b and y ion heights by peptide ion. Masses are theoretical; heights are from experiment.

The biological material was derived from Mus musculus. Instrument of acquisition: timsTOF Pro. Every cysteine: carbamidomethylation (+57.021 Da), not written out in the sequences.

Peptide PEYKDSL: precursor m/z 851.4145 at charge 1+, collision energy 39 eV
390.166:0.593 (b3)
462.256:0.956 (y4)
518.261:0.978 (b4)
625.319:0.472 (y5)
633.288:1.000 (b5)
720.320:0.615 (b6)
754.362:0.648 (y6)

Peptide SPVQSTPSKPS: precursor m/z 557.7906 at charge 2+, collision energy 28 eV
331.198:1.000 (y3)
418.230:0.240 (y4)
515.282:0.830 (y5)
600.299:0.520 (b6)
784.384:0.460 (b8)
831.421:0.660 (y8)
912.479:0.500 (b9)

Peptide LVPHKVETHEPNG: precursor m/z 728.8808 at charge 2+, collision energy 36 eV
416.178:1.000 (y4)
553.237:0.857 (y5)
674.435:0.793 (b6)
882.395:0.730 (y8)
1010.490:1.000 (y9)
1041.584:0.317 (b9)

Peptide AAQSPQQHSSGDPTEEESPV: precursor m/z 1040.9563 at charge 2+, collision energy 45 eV
302.171:0.211 (y3)
358.172:0.789 (b4)
431.214:0.611 (y4)
560.256:1.000 (y5)
583.283:0.778 (b6)
689.299:0.556 (y6)
711.342:0.622 (b7)
790.346:0.755 (y7)
848.401:0.589 (b8)
887.399:0.811 (y8)
935.433:0.111 (b9)
1002.426:0.678 (y9)
1022.465:0.589 (b10)
1059.448:0.478 (y10)
1079.486:0.567 (b11)

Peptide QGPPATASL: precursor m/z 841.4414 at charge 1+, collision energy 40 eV
380.193:0.417 (b4)
391.219:0.314 (y4)
451.230:0.359 (b5)
552.278:0.513 (b6)
559.309:0.263 (y6)
623.315:1.000 (b7)
656.361:0.917 (y7)
710.347:0.551 (b8)
713.383:0.276 (y8)

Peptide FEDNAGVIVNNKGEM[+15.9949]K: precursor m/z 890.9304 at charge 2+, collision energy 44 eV
392.145:0.694 (b3)
423.191:0.903 (y3)
480.212:0.750 (y4)
506.188:0.653 (b4)
577.225:0.694 (b5)
608.307:0.125 (y5)
634.247:0.139 (b6)
722.350:0.958 (y6)
733.315:0.417 (b7)
836.393:1.000 (y7)
846.399:0.792 (b8)
935.461:0.597 (y8)
945.468:0.694 (b9)
1048.546:0.778 (y9)
1059.510:0.472 (b10)

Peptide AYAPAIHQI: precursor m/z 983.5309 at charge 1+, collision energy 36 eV
306.145:0.592 (b3)
397.219:0.776 (y3)
510.303:1.000 (y4)
581.341:0.697 (y5)
587.319:0.474 (b6)
678.393:0.566 (y6)
724.378:0.329 (b7)
852.436:0.631 (b8)

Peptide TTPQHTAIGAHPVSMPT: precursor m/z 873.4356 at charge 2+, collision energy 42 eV
348.159:1.000 (y3)
435.191:0.553 (y4)
565.273:0.790 (b5)
631.312:0.553 (y6)
666.321:0.724 (b6)
737.358:0.671 (b7)
768.371:0.710 (y7)
850.442:0.513 (b8)
896.429:0.697 (y9)
907.463:0.671 (b9)
978.500:0.513 (b10)
1009.514:0.881 (y10)
1080.551:0.447 (y11)

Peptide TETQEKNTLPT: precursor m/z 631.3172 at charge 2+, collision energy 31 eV
330.202:0.280 (y3)
332.145:0.193 (b3)
460.204:0.197 (b4)
545.293:0.172 (y5)
589.246:0.393 (b5)
673.388:0.226 (y6)
717.341:0.444 (b6)
802.430:0.280 (y7)
831.384:0.146 (b7)
930.489:0.113 (y8)
932.432:0.586 (b8)
1031.537:0.113 (y9)
1045.516:1.000 (b9)